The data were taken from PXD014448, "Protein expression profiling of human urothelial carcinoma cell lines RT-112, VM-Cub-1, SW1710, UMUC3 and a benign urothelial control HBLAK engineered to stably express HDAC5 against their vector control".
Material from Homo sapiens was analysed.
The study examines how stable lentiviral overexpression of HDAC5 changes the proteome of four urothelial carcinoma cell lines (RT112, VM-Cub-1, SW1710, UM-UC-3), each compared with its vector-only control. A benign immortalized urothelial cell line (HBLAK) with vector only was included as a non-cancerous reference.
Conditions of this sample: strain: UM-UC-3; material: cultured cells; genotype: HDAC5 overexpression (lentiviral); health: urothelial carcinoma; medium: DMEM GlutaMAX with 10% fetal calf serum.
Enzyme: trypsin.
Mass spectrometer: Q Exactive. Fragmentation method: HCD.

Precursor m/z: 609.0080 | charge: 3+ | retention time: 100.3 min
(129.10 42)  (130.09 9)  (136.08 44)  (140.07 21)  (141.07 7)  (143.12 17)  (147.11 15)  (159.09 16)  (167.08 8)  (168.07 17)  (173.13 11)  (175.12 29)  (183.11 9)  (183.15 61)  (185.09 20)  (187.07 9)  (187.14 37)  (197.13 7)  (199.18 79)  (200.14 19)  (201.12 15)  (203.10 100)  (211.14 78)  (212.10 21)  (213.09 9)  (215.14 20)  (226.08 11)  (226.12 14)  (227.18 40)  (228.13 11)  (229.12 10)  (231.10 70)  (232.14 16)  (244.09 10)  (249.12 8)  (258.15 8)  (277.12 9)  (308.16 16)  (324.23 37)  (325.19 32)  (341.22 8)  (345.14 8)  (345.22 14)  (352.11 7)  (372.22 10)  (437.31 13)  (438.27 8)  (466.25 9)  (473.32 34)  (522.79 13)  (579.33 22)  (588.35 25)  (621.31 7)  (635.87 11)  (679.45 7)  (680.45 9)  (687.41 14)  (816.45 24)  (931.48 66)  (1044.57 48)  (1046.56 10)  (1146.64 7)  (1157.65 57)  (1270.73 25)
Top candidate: TENPLILIDEVDKIGR, probability 0.99
Modifications: none
Chemical formula: C80H137N21O27
Monoisotopic mass: 1823.9993 Da
Share of listed intensity explained: 69%
Bond coverage: 13 of 15
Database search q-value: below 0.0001
Organism: Homo sapiens
Ion assignments: 175.12 (y1), 183.15 (internal PL-CO), 199.18 (internal LI-CO), 201.12 (internal ID-CO), 203.10 (a2), 211.14 (internal PL), 212.10 (internal NP), 213.09 (b2-H2O), 226.08 (internal EN-H2O), 227.18 (internal LI), 229.12 (internal ID), 231.10 (b2), 232.14 (y2), 244.09 (internal EN), 324.23 (internal PLI), 325.19 (internal NPL), 345.14 (b3), 345.22 (y3), 437.31 (internal PLIL), 438.27 (internal NPLI), 466.25 (y8^2), 473.32 (y4), 522.79 (y9^2), 579.33 (y10^2), 588.35 (y5), 635.87 (y11^2), 687.41 (y6), 816.45 (y7), 931.48 (y8), 1044.57 (y9), 1157.65 (y10), 1270.73 (y11)